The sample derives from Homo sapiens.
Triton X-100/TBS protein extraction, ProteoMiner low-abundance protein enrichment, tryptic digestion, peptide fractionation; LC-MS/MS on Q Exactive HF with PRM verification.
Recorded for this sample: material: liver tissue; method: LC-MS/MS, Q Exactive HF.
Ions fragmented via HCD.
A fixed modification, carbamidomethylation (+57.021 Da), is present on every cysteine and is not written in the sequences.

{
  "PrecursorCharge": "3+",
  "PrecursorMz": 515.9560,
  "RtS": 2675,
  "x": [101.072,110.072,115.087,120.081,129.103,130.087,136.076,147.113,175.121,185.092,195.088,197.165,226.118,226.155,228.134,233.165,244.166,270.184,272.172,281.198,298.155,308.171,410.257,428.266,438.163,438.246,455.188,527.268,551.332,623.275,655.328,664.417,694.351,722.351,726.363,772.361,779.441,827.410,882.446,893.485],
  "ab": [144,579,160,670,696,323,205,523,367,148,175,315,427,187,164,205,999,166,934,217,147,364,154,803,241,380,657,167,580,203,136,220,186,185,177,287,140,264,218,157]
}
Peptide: KWIPQNDLLGHPK (prob. 70%) or KWLPQNDLLGHPK (prob. 25%)
Leucine and isoleucine cannot be told apart here.
Annotated peaks for the first candidate: 147.113 y1, 244.166 y2, 438.246 y4, 551.332 y5, 664.417 y6, 779.441 y7, 893.485 y8, 428.266 b3, 882.446 b7, 129.103 y1-H2O, 130.087 y1-NH3, 226.155 y2-H2O, 298.155 b2-NH3, 410.257 b3-H2O, 308.171 LGH internal, 455.188 PQND internal, 101.072 imm(Q), 110.072 imm(H)